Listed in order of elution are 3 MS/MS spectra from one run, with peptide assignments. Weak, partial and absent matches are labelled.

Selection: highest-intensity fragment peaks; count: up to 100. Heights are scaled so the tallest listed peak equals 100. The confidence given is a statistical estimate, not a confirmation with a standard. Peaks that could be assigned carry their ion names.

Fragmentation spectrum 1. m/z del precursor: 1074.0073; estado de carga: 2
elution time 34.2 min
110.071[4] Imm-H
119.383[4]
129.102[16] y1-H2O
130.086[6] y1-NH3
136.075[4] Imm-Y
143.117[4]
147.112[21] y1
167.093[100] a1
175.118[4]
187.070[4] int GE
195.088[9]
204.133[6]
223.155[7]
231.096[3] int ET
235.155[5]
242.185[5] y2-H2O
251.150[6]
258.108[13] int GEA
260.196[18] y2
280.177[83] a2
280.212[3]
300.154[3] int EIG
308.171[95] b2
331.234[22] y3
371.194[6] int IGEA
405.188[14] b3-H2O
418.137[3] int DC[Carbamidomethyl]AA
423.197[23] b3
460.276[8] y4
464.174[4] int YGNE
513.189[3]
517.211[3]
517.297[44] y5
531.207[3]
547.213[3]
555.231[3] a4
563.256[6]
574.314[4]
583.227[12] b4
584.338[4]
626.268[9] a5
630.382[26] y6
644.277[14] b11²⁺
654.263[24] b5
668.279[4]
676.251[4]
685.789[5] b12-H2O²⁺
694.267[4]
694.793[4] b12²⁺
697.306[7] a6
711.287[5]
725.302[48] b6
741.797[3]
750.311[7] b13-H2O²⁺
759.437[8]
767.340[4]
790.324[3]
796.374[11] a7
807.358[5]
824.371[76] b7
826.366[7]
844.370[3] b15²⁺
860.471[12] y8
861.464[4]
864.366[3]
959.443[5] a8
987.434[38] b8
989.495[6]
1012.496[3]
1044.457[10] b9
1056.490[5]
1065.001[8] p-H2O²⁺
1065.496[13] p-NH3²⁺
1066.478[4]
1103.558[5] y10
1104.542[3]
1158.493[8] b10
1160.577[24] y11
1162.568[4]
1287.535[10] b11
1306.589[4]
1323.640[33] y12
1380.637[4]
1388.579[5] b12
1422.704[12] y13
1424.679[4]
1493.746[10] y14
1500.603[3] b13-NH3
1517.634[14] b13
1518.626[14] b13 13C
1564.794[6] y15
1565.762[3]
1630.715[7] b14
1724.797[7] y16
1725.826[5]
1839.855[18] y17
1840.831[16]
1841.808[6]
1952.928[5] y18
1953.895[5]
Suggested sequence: H[Carbamidomethyl]IDC[Carbamidomethyl]AAVYGNETEIGEALK [very likely, 85%] or [Carbamidomethyl]-HIDC[Carbamidomethyl]AAVYGNETEIGEALK [long shot, 5%]

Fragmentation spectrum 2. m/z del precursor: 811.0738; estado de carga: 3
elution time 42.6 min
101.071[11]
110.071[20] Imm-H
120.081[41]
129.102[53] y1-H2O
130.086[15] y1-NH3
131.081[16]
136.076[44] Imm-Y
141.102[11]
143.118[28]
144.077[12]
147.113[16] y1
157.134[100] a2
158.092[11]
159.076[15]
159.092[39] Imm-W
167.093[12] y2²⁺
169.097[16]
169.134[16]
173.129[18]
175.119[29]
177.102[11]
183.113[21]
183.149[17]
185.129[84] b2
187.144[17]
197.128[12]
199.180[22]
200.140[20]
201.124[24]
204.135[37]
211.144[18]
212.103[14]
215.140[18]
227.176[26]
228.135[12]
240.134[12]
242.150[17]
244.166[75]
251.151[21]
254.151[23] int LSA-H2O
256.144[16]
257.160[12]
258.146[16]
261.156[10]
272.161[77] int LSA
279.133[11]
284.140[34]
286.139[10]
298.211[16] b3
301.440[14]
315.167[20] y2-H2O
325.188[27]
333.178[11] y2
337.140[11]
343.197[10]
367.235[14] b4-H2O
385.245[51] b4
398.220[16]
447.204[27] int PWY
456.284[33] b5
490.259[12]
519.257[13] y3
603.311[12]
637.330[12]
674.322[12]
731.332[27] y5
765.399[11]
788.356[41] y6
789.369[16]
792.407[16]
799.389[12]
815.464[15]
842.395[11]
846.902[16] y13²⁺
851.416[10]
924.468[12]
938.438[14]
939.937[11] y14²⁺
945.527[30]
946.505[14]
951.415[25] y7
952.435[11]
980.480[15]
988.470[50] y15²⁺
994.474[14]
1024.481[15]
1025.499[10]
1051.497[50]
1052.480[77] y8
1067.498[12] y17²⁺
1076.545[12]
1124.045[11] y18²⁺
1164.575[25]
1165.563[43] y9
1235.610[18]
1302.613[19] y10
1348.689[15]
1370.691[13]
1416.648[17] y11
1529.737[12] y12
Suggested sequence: ALLSAPWYLNHITYGPDWE[Carbamidomethyl]K [likely, 75%]

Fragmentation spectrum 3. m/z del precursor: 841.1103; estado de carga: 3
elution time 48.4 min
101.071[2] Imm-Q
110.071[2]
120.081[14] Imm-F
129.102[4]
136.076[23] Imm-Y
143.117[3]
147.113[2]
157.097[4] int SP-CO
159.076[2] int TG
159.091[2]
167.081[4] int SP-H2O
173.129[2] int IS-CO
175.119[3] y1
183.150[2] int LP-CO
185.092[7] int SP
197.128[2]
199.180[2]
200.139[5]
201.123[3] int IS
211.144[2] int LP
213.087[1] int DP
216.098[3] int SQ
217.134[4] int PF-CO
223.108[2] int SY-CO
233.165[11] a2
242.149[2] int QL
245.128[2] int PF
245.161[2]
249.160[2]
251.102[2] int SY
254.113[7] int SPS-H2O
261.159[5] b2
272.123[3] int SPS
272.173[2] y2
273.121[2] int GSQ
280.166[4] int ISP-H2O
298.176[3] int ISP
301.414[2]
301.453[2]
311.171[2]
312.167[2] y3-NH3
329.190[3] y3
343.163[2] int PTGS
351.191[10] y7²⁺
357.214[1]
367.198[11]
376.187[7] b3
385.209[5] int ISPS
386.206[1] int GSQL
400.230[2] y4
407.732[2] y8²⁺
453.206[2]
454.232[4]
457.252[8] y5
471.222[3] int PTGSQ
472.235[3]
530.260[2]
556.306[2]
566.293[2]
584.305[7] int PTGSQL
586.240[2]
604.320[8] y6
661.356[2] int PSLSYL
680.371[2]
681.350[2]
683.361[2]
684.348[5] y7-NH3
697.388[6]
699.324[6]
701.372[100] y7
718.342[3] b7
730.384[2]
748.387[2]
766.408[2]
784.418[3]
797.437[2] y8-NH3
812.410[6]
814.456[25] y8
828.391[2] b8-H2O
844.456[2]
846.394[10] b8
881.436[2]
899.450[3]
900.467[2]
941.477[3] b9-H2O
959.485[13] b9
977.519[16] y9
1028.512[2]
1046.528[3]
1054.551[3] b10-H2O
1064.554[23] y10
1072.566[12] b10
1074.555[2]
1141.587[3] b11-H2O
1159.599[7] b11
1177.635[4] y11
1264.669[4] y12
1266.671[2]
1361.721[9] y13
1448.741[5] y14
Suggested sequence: FLDPTGSQLISPSLSYLPFGAGPR as its M+1 isotope [near certain, 99%]

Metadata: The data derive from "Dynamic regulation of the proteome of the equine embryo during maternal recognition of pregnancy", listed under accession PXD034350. This one is from Equus caballus. The sample: material: embryo (conceptus). The peptides come from proteins digested with trypsin. Run on Q Exactive HF, fragmented with HCD.